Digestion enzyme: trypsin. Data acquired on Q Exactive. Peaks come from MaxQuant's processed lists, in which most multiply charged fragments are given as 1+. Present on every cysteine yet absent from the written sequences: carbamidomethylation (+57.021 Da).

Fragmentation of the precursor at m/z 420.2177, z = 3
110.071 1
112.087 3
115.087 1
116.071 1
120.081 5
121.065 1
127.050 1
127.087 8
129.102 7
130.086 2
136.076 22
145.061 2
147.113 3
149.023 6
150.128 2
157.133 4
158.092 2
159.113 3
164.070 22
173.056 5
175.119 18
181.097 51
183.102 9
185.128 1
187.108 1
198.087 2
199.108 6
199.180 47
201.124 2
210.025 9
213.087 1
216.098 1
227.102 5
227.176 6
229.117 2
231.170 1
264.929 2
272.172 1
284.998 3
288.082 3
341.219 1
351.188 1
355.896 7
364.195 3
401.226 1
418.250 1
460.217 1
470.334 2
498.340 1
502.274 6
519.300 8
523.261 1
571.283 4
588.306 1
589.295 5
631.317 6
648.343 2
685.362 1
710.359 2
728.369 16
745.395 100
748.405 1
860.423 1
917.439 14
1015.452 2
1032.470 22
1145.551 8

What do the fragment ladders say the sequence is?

The uncharged mass of the precursor at m/z 420.2177 (3+) is 1257.631 Da.

y-ion ladder, read starting at the C-terminus, from H2O plus a proton (19.018):
y1 175.119: +156.101 = R
y3 418.250: +243.131 = maybe D + K, or R + S; order not shown
y4 519.300: +101.050 = T
y5 648.343: +129.043 = E
y6 745.395: +97.052 = P
y7 860.423: +115.028 = D
y8 917.439: +57.016 = G
y9 1032.470: +115.031 = D
y10 1145.551: +113.081 = L/I
Delta (MH+ - last y): 113.09 = L/I

That gives LLDGDPET[243.131]R; these steps do not settle the rest. Mass does not tell L from I, so L stands for either.

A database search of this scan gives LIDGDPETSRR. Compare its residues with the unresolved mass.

Gap 243.131 -> SR (243.133)
Its calculated mass is 1257.631 Da, and the precursor gives 1257.631.

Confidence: 99%
Peak identities:
y6 745.395
a2 199.180
y9 1032.470
y1 175.119
y6-NH3 728.369
y8 917.439
y10 1145.551
y4 519.300
y4-NH3 502.274
b2 227.176
y5-NH3 631.317
int PE-CO 199.108
int DG 173.056
int PE 227.102
int PETSR 571.283
int DGD 288.082
R-NH3 immonium 112.087
y6-H2O²⁺ 364.195
y5 648.343
y9-NH3 1015.452
int DG-CO 145.061
int ID 229.117
int ID-CO 201.124
y1-NH3 158.092
y3 418.250
y3-NH3 401.226
int DP 213.087
y7 860.423